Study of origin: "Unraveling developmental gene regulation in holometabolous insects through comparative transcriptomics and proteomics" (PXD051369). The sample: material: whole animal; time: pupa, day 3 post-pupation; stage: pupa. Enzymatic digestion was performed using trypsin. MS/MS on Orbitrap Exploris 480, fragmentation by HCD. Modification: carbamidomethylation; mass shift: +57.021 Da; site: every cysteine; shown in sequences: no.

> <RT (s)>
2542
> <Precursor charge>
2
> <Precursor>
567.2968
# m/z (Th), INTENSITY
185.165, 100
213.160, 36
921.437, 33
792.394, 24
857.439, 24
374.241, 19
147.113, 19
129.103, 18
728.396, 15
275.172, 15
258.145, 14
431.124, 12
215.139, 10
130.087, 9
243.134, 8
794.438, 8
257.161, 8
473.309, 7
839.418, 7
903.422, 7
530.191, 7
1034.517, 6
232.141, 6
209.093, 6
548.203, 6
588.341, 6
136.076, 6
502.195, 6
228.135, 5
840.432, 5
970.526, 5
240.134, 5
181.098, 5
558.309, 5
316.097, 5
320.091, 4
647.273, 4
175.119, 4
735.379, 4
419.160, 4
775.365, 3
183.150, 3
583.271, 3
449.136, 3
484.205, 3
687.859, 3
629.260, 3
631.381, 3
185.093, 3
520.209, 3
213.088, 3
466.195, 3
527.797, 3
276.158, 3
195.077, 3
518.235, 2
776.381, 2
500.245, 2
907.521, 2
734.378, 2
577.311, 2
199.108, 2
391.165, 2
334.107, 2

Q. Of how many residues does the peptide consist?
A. Residue count: 10.

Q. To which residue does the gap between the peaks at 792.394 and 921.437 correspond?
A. The gap comes to 129.043. The residue that fits is glutamate (E), residue mass 129.043.

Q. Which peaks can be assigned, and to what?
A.
147.113 y1
275.172 y2
374.241 y3
473.309 y4
588.341 y5
735.379 y6
792.394 y7
921.437 y8
1034.517 y9
213.160 b2
129.103 y1-H2O
130.087 y1-NH3
257.161 y2-H2O
258.145 y2-NH3
728.396 y7-CH4SO
775.365 y7-NH3
857.439 y8-CH4SO
903.422 y8-H2O
970.526 y9-CH4SO
185.165 a2
215.139 internal-LE-CO
228.135 internal-VQ
243.134 internal-LE
316.097 internal-EGM[Oxidation]-H2O
320.091 internal-GM[Oxidation]D
334.107 internal-EGM[Oxidation]
419.160 internal-GM[Oxidation]DV
449.136 internal-EGM[Oxidation]D

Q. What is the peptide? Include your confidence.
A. VLEGM[Oxidation]DVVQK (firm)

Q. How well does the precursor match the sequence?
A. Calculation gives m/z 567.2972, hence an error of -0.7 ppm.

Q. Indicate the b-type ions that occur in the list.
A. b2.

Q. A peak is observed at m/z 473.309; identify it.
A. The annotation at m/z 473.309 is y4, which stands for the last 4 residues (VVQK), charge 1+.

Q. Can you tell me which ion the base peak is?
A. The peak at m/z 185.165 comes from a2, that is, the first 2 residues (VL), charge 1+, minus CO.